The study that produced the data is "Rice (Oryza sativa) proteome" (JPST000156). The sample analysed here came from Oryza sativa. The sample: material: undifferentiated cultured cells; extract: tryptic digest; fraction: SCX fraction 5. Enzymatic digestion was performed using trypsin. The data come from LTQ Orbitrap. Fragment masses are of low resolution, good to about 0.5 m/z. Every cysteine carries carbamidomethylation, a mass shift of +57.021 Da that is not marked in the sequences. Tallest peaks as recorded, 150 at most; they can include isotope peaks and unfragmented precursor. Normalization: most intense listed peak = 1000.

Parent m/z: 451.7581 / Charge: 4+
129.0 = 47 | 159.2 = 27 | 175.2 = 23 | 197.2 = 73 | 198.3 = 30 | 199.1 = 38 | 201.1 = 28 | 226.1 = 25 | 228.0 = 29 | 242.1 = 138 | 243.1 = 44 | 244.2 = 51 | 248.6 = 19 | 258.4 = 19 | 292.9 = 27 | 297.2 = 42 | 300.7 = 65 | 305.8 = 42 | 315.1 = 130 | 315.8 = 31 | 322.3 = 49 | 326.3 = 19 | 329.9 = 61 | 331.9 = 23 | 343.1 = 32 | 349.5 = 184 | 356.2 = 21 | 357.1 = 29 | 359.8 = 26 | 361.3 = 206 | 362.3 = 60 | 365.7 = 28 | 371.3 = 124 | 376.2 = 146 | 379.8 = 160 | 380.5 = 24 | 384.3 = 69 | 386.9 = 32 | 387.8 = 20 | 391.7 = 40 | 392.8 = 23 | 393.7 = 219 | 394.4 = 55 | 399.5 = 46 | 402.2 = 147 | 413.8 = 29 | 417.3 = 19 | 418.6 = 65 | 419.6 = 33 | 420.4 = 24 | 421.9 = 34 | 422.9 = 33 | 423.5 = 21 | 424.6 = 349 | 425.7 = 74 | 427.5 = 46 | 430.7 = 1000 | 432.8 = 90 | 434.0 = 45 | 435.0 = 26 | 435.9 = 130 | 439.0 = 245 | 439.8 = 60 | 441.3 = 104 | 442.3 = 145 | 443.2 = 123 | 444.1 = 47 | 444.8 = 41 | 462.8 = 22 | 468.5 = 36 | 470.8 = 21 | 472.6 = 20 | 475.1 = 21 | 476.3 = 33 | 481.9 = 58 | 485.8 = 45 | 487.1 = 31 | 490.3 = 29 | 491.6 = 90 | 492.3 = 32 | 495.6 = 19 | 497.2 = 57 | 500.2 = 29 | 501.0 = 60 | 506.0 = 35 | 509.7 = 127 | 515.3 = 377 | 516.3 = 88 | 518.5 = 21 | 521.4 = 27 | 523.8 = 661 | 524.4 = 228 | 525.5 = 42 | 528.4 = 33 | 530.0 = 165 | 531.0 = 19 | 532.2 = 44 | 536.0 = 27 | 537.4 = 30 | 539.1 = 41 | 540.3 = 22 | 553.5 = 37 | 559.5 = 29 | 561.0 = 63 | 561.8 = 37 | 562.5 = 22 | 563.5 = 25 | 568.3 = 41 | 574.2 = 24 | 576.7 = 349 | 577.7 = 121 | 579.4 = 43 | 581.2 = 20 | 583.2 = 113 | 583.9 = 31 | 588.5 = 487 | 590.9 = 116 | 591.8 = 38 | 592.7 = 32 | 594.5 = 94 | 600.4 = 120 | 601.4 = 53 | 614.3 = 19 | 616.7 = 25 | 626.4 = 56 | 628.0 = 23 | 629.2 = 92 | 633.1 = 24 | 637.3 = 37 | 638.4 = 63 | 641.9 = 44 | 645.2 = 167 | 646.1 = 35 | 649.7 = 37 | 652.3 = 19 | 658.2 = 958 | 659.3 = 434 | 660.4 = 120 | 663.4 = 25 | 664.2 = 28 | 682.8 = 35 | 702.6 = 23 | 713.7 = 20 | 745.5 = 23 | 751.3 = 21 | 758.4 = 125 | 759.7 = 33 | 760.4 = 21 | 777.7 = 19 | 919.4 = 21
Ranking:
#1 KSVSINEFLKPAEGER	99%
PTMs: none
Elemental formula: C79H130N22O26
Precursor error: +28.0 ppm
Order taken from the database: K1-V3, F8-L9, P11-A12, G14-R16
Identified fragments: y11+++ 430.7; y6 658.2; y9++ 523.8; y10++ 588.5; y6 isotope 659.3; b5 515.3; b12+++ 439.0; y7++ 393.7; y3 361.3; y9+++ 349.5; y11++ 645.2; b7++ 379.8; b4 402.2; b3 315.1; b9++ 509.7; b7 758.4; y8-H2O++ 441.3; b6 629.2; b5 isotope 516.3; y3 isotope 362.3